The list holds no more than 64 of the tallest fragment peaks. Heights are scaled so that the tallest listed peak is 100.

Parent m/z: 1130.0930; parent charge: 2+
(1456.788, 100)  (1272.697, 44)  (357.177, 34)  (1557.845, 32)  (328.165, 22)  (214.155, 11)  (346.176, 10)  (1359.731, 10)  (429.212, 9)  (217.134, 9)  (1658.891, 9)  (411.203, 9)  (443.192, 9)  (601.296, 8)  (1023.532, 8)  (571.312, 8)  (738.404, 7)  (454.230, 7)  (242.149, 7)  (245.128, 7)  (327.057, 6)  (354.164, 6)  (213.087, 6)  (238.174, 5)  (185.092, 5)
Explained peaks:
- 1272.697: y12
- 1359.731: y13
- 1456.788: y14
- 1557.845: y15
- 1658.891: y16
- 242.149: b2
- 357.177: b3
- 454.230: b4
- 601.296: b5
- 214.155: a2
- 185.092: internal-PS
- 213.087: internal-DP
- 217.134: internal-PF-CO
- 245.128: internal-PF
- 328.165: internal-PFT-H2O
- 346.176: internal-PFT
First choice: [Carbamidomethyl]-ALDPFTTPSPPTSLEITSVTK - 35%

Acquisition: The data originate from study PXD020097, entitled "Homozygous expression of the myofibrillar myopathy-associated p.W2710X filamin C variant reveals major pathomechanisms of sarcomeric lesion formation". Species sampled: Mus musculus. Recorded for this sample: material: soleus muscle fiber sarcoplasm, laser-microdissected; extract: tryptic digest. Digestion of the proteins employed trypsin. Mass spectrometer: Q Exactive.